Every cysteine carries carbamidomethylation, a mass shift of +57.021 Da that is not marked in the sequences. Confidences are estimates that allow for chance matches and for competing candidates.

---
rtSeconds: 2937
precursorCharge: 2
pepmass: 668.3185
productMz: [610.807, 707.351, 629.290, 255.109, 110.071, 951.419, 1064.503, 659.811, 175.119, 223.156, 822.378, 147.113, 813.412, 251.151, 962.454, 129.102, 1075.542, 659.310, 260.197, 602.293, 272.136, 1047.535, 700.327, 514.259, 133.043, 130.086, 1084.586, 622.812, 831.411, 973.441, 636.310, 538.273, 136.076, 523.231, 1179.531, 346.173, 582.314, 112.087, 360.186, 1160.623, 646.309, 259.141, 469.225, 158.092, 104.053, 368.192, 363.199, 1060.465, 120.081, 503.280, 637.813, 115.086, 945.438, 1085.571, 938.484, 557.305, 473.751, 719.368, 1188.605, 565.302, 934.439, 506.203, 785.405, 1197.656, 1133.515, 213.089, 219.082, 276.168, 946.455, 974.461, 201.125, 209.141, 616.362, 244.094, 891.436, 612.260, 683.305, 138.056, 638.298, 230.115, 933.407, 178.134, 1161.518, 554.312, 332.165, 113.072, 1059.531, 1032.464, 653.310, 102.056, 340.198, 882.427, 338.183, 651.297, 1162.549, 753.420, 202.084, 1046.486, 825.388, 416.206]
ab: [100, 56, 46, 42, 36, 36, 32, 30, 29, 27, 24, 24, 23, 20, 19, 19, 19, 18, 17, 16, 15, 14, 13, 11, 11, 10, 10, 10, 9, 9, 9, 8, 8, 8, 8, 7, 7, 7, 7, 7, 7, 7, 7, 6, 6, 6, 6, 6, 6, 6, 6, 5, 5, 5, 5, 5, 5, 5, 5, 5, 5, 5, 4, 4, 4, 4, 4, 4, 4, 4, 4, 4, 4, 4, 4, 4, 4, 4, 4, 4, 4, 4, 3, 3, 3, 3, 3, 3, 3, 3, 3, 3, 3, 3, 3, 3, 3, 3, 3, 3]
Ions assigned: 175.119 y1 +R, 276.168 y2 +T, 363.199 y3 +S, 523.231 y4 +C, 636.310 y5 +L, 707.351 y6 +A, 822.378 y7 +D, 951.419 y8 +E, 1064.503 y9 +I, 610.807 y10^2 +R, 272.136 b2 +DR, 514.259 b4 +IE, 629.290 b5 +D, 700.327 b6 +A, 813.412 b7 +L, 973.441 b8 +C, 1060.465 b9 +S, 1161.518 b10 +T, 158.092 y1-17, 259.141 y2-17, 346.173 y3-17, 506.203 y4-17, 933.407 y8-18, 1046.486 y9-18, 602.293 y10-17^2, 255.109 b2-17, 368.192 b3-17, 612.260 b5-17, 683.305 b6-17, 659.310 p-18^2, 659.811 p-17^2, 102.056 imm. E, 112.087 imm. R-17, 133.043 imm. C(cam)
Candidate: DRIEDALCSTR
Confidence: confident
Could also be: nothing close
Calculated monoisotopic mass: 1334.6249 Da
Cleavages seen: 10 of 10
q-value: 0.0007
Precursor neutral mass: 1334.622 Da
Order not shown by the fragments: none

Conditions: Experimental condition: organism: Blastocrithidia nonstop; strain: p57; material: cells; extract: tryptic peptides (FASP). Cleavage enzyme: trypsin. How were the spectra acquired? On LTQ Orbitrap Elite, using HCD.